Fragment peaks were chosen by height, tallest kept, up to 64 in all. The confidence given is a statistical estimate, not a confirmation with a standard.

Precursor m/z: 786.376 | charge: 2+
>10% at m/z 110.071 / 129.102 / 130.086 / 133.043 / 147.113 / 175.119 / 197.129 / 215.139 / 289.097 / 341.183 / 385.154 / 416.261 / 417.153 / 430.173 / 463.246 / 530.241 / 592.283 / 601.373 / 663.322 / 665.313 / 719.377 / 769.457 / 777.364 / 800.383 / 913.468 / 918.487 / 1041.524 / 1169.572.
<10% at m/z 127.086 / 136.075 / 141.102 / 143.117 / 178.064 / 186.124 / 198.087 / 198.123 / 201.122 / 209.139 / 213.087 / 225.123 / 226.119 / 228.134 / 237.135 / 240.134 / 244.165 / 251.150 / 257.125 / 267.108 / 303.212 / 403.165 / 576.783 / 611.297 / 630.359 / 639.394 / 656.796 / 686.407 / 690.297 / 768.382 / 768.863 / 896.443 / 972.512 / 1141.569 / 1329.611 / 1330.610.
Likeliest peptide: ELC[Carbamidomethyl]QQIHAEC[Carbamidomethyl]KR (99%)
PTMs: carbamidomethylation on C3 and carbamidomethylation on C10
Calculated monoisotopic mass: 1570.7344 Da
Bonds covered: 10 of 11
Source protein: ATP-dependent RNA helicase DDX42 (DDX42, Q86XP3)
Location: 337-348
Taxon: Homo sapiens
Matched peaks:
ion	m/z
y1 +R	175.119
y2 +K	303.212
y3 +C[Carbamidomethyl]	463.246
y4 +E	592.283
y5 +A	663.322
y6 +H	800.383
y7 +I	913.468
y8 +Q	1041.524
y9 +Q	1169.572
y10 +C[Carbamidomethyl]	1329.611
y10^2	665.313
b3 +ELC[Carbamidomethyl]	403.165
y7-NH3	896.443
y9-NH3^2	576.783
y10-NH3^2	656.796
b2-H2O	225.123
b3-H2O	385.154
a2	215.139
precursor-H2O^2	777.364
int IH	251.150
int QQ	257.125
int C[Carbamidomethyl]Q	289.097
int C[Carbamidomethyl]QQ	417.153
int LC[Carbamidomethyl]QQ	530.241
imm(H)	110.071
imm(C(cam))	133.043
y10 M+1	1330.610

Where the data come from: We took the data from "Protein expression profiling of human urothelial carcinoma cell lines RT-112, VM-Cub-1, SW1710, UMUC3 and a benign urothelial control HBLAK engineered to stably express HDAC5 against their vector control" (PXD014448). Organism of origin: Homo sapiens. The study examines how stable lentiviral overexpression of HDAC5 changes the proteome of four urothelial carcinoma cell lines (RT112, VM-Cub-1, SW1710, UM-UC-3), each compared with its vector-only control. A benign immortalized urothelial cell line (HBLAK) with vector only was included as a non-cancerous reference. Conditions of this sample: strain: UM-UC-3; material: cultured cells; genotype: HDAC5 overexpression (lentiviral); health: urothelial carcinoma; medium: DMEM GlutaMAX with 10% fetal calf serum. Proteins were proteolysed with trypsin. Run on Q Exactive, fragmented with HCD.